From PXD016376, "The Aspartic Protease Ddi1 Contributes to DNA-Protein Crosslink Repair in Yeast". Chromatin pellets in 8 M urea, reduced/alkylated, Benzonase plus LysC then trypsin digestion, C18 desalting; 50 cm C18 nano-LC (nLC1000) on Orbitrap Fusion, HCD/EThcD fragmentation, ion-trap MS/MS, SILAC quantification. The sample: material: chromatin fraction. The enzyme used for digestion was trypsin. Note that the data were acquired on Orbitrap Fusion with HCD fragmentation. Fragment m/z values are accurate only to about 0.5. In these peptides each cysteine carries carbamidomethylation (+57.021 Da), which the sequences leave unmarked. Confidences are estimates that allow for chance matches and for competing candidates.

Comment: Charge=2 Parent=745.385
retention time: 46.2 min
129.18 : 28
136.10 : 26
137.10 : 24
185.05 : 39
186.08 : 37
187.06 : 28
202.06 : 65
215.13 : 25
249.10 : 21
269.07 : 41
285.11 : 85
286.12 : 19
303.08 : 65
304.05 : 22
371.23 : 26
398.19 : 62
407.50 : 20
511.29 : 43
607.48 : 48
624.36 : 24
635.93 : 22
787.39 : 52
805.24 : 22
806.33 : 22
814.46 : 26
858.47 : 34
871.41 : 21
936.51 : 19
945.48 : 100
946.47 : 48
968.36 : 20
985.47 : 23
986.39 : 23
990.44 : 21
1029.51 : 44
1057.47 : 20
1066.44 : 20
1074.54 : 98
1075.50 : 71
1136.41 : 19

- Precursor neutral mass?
  Take the m/z, subtract 1.00728, multiply what remains by 2, and you get 1488.755 Da.

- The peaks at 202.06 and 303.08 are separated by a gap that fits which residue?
  A difference of 101.02 is observed; it matches threonine (T), residue mass 101.05.

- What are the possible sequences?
  1. SNTLESAYLIEGGK[+8.0142]	99%

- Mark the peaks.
  136.10 -> imm. Y, 185.05 -> b2-NH3, 202.06 -> b2, 269.07 -> y3, 285.11 -> b3-H2O, 303.08 -> b3, 398.19 -> y4, 511.29 -> y5, 624.36 -> y6, 635.93 -> y12-H2O++, 787.39 -> y7, 858.47 -> y8, 945.48 -> y9, 946.47 -> y9 13C, 1057.47 -> y10-NH3, 1074.54 -> y10, 1075.50 -> y10 13C

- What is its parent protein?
  RNA-binding protein NAB6 (NAB6, Q03735), residues 237 to 250.

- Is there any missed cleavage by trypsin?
  No missed cleavages.